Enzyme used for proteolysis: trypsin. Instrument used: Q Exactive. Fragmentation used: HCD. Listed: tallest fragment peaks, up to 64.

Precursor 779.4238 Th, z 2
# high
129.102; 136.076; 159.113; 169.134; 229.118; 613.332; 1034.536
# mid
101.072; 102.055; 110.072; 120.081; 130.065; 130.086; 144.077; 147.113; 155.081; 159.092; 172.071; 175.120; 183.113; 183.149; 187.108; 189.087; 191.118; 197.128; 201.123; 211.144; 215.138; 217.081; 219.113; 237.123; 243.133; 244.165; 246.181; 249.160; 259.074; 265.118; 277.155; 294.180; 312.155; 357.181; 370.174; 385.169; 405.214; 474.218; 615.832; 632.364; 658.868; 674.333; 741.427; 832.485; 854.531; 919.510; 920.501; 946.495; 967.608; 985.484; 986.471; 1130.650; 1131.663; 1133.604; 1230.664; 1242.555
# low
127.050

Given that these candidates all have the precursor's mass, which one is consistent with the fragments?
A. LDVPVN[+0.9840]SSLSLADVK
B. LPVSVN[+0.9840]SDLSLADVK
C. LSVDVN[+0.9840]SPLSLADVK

Final answer: A, LDVPVN[+0.9840]SSLSLADVK.

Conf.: very high, 98%
Ions assigned:
ion	m/z
y1	147.113
y2	246.181
y6	632.364
y8	832.485
y9	919.510
y10	1034.536
y11	1133.604
y12	1230.664
y12^2+	615.832
b2	229.118
y1-18	129.102
y1-17	130.086
a2	201.123
int. DVP	312.155